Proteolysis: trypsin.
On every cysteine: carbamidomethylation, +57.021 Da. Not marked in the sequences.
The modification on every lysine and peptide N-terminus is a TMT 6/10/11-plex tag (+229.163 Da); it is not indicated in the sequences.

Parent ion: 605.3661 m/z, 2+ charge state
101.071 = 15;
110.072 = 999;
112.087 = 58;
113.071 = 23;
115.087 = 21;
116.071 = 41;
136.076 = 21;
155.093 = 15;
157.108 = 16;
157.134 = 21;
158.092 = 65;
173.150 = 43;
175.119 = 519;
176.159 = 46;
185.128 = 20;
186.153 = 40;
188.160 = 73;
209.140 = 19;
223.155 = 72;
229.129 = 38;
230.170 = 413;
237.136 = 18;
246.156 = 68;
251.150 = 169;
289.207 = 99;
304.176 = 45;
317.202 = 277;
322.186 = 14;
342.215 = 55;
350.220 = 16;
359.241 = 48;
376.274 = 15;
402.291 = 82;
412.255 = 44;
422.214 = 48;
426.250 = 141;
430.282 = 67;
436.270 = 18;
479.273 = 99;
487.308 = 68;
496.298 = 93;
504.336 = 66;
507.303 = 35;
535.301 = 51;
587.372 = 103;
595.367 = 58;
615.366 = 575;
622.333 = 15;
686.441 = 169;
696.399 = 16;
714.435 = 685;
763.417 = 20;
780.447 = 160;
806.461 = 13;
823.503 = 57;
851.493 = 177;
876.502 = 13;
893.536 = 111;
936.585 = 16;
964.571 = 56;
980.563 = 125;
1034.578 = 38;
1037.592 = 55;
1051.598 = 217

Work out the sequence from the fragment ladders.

Precursor m/z 605.3661 at 2+ works out to 1208.718 Da neutral mass.

y ladder, starting at 19.018 for water plus a proton, read from the C-terminus:
y1 175.119: +156.101 = R
y2 246.156: +71.037 = A
y3 359.241: +113.085 = L/I
y4 496.298: +137.057 = H
y5 595.367: +99.069 = V
y7 780.447: +185.080 = a gap that could be A + N, or G + Q
y8 893.536: +113.089 = L/I
Interval from the last y ion to the full peptide (MH+): 316.19 = S with the terminal +229.16

The b-ion series, read from the N-terminus, with a start of 1.007 (one proton):
b1 317.202: +316.195 = S with the terminal +229.16
b2 430.282: +113.080 = L/I
b3 487.308: +57.026 = G
b4 615.366: +128.058 = Q
b5 714.435: +99.069 = V
b6 851.493: +137.058 = H
b7 964.571: +113.078 = L/I
Step from the last b ion to MH+ less water: 227.14 = a gap that could be A + R, or L/I + N, or Q + V

Spectrum assigned to SIGQVHLAR (calc. 1208.719 Da). Telling L from I takes more than these masses.

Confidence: firm, 99%
Annotation:
| m/z | ion |
|---|---|
| 110.072 | imm. H |
| 714.435 | b_5 |
| 615.366 | b_4 |
| 175.119 | y_1 |
| 230.170 | tag ion |
| 317.202 | b_1 |
| 851.493 | b_6 |
| 686.441 | a_5 |
| 251.150 | int HL |
| 780.447 | y_7 |
| 426.250 | b_6^2 |
| 893.536 | y_8 |
| 587.372 | a_4 |
| 479.273 | y_4-17 |
| 289.207 | a_1 |
| 496.298 | y_4 |
| 402.291 | a_2 |
| 223.155 | int HL-28 |
| 246.156 | y_2 |
| 487.308 | b_3 |
| 430.282 | b_2 |
| 158.092 | y_1-17 |
| 112.087 | imm. R-17 |
| 595.367 | y_5 |
| 823.503 | a_6 |
| 964.571 | b_7 |
| 342.215 | y_3-17 |
| 359.241 | y_3 |
| 422.214 | int GQVH |
| 229.129 | y_2-17 |
| 157.134 | int LA-28 |
| 185.128 | int LA |
| 763.417 | y_7-17 |
| 209.140 | int VH-28 |
| 237.136 | int VH |
| 157.108 | y_1-18 |
| 350.220 | int VHL |
| 936.585 | a_7 |
| 101.071 | imm. Q |
| 322.186 | int HLA |
| 876.502 | y_8-17 |